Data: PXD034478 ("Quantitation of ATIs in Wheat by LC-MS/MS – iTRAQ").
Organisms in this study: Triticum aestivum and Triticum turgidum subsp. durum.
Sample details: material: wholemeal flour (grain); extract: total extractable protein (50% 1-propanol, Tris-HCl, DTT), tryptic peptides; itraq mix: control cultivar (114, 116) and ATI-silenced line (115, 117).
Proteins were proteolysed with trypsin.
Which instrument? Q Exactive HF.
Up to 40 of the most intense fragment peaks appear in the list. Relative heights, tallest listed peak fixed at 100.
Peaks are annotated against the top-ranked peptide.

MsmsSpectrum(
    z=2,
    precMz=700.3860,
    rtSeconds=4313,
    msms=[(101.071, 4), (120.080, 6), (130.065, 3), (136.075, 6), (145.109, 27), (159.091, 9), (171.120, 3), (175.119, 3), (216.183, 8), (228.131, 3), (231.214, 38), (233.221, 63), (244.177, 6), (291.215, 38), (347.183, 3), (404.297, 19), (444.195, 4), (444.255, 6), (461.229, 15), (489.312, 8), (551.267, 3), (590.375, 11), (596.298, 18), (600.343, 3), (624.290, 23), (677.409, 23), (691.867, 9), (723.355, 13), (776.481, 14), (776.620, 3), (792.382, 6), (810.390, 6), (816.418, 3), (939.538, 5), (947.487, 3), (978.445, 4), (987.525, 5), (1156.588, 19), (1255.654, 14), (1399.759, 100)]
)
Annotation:
| m/z | ion |
|---|---|
| 291.215 | y1 |
| 404.297 | y2 |
| 590.375 | y3 |
| 677.409 | y4 |
| 776.481 | y5 |
| 939.538 | y6 |
| 1156.588 | y8 |
| 244.177 | b1 |
| 347.183 | b2 |
| 461.229 | b3 |
| 624.290 | b4 |
| 723.355 | b5 |
| 810.390 | b6 |
| 792.382 | b6-H2O |
| 216.183 | a1 |
| 596.298 | a4 |
| 691.867 | p-NH3 2+ |
| 1399.759 | p |
| 136.075 | immonium Y |
| 159.091 | immonium W |
| 145.109 | cleaved tag |
Match: [iTRAQ4plex]-VCNYVSWIK[iTRAQ4plex] (99%)
Modified residues: an iTRAQ 4-plex tag on the N-terminus and an iTRAQ 4-plex tag on K9
Formula: C60[13C]6H102N14[15N]2O15S
Monoisotopic mass: 1398.7573 Da
Share of listed intensity explained: 68%
Bonds covered: 8 of 8
Source protein: Serine protease 1 (PRSS1, P00760)
Protein's organism: Bos taurus